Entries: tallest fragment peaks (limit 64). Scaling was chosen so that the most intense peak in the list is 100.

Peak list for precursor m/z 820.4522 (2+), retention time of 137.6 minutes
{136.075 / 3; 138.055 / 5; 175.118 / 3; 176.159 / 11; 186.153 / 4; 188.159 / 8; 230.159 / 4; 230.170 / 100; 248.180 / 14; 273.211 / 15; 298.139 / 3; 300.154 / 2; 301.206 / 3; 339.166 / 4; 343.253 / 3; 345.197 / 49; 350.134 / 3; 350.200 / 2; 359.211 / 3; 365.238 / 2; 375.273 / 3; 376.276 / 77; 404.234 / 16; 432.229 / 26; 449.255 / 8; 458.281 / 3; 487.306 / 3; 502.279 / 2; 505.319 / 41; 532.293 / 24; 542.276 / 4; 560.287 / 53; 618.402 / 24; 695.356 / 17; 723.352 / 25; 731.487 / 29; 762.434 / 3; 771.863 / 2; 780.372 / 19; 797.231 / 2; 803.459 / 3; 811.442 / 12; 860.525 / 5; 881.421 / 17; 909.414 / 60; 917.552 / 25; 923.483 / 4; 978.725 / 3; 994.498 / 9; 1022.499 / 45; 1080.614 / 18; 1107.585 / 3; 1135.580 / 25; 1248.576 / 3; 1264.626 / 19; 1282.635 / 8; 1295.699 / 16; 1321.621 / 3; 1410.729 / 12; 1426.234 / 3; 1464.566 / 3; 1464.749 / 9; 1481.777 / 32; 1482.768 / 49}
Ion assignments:
y1	376.276
y2	505.319
y3	618.402
y4	731.487
y5	860.525
y6	917.552
y7	1080.614
y9	1295.699
b1	345.197
b2	432.229
b3	560.287
b4	723.352
b5	780.372
b6	909.414
b7	1022.499
b8	1135.580
b9	1264.626
y2-18	487.306
b3-18	542.276
a2	404.234
a3	532.293
a4	695.356
a6	881.421
a7	994.498
a8	1107.585
prec-18^2	811.442
GEL internal	300.154
YGE internal	350.134
immonium Y	136.075
tag ion	230.170
ID: (tmt)-DSQYGELIEK(tmt)
Conf.: confident, 99%
PTMs: a TMT 6/10/11-plex tag on the N-terminus and a TMT 6/10/11-plex tag on K10 | Molecular formula: C67[13C]8H120N14[15N]2O24 | Monoisotopic mass: 1638.8870 Da | Mass error: +1.7 ppm | Matched intensity: 76% | Cleavages seen: 9 of 9 | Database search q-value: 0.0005 | Protein match: UMP-CMP kinase (CMPK1, P30085) | Residues: 46-55

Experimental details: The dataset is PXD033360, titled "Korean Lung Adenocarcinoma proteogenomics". Organism: Homo sapiens. The sample: material: lung tissue; clinical group: never-smoker lung adenocarcinoma without EGFR or ALK alteration; extract: tryptic peptides, high-pH reversed-phase fraction, global proteome; fraction: 22. The digest was prepared with trypsin. Note that the data were acquired on Q Exactive with HCD fragmentation.